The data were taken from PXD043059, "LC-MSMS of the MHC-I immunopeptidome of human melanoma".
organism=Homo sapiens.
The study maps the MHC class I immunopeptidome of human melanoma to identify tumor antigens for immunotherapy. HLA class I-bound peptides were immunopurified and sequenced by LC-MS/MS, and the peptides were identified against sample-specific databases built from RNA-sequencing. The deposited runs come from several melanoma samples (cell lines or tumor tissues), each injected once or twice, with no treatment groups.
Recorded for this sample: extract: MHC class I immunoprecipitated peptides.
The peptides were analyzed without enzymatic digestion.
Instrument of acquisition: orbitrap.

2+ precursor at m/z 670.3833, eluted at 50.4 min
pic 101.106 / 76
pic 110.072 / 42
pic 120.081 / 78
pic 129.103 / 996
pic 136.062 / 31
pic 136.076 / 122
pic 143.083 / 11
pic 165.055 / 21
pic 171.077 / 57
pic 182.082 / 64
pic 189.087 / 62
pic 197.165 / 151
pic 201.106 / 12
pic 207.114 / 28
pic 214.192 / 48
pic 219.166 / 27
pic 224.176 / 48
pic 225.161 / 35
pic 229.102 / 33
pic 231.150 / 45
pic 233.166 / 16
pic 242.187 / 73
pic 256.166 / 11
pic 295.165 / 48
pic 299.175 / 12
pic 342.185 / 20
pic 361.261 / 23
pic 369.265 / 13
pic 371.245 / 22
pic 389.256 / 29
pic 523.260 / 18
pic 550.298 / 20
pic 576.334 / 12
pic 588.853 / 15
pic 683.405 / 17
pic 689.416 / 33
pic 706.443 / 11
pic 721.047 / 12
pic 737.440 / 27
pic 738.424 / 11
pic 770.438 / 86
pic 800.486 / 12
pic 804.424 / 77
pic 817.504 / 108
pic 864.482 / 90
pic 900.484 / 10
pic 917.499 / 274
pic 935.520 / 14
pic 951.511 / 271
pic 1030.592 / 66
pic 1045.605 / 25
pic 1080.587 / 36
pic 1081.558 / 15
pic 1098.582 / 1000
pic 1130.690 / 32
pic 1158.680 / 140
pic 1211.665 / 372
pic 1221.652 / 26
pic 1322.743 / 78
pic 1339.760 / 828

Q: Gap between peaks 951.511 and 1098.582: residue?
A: Gap of 147.071 observed, consistent with residue mass 147.068 for phenylalanine (F).

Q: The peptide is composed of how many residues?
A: Its length is 11 residues.

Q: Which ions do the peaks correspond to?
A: 1098.582 y9, 1339.760 precursor, 1211.665 y10, 951.511 y8, 1158.680 b10, 136.076 imm. Y, 817.504 b7, 864.482 y7, 120.081 imm. F, 101.106 a1, 242.187 b2, 182.082 y1, 224.176 b2-H2O, 214.192 a2, 295.165 y2, 225.161 b2-NH3, 689.416 b6, 229.102 int. PM, 1130.690 a10, 389.256 b3, 1045.605 b9, 361.261 a3, 371.245 b3-H2O, 342.185 int. PML, 523.260 y4, 1081.558 y9-NH3, 201.106 int. PM-CO, 800.486 b7-NH3

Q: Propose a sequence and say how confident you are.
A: KIFSGRKPMLY
Estimated confidence: very strong
Close rivals: none

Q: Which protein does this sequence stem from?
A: Carnitine O-palmitoyltransferase 1, liver isoform (CPT1A, P50416), residues 155 to 165.

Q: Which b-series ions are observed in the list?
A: b2, b3, b6, b7, b9 and b10.

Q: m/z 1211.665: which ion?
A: The ion y10 gives the peak at m/z 1211.665; it corresponds to the last 10 residues (IFSGRKPMLY), charge 1+.